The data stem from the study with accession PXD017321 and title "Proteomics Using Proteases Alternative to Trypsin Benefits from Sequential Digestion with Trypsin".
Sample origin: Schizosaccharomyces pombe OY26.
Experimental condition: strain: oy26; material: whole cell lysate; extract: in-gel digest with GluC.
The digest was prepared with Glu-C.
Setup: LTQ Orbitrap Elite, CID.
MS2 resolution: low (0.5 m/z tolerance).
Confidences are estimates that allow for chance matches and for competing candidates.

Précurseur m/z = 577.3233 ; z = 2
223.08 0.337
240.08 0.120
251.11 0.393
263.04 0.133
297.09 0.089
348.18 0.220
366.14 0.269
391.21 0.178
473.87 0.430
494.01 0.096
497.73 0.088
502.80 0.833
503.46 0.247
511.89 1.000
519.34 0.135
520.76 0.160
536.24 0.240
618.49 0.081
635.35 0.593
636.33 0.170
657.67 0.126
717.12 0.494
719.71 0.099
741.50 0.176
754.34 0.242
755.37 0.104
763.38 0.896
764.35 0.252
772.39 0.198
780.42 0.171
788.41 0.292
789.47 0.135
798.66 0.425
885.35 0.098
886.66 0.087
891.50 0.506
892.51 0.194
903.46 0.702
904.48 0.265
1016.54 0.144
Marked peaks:
263.04: y(2)
391.21: y(3)
519.34: y(4)
788.41: y(7)
903.46: y(8)
1016.54: y(9)
251.11: b(2)
366.14: b(3)
536.24: b(5)
635.35: b(6)
763.38: b(7)
891.50: b(8)
511.89: b(9)(2+)
348.18: b(3)-H2O
223.08: a(2)
636.33: b(6) 13C
764.35: b(7) 13C
789.47: y(7) 13C
892.51: b(8) 13C
904.48: y(8) 13C
Suggested sequence: HIN(+0.98)GLVQKML
P(correct): 98%
Modifications: deamidation on N3 | Calculated mass: 1152.6325 Da | Error: -0.4 ppm | Explained intensity: 62% | Protein: Large ribosomal subunit protein uL30B (rpl702, P25457) | Residues: 241-250 | Precursor neutral mass: 1152.632 Da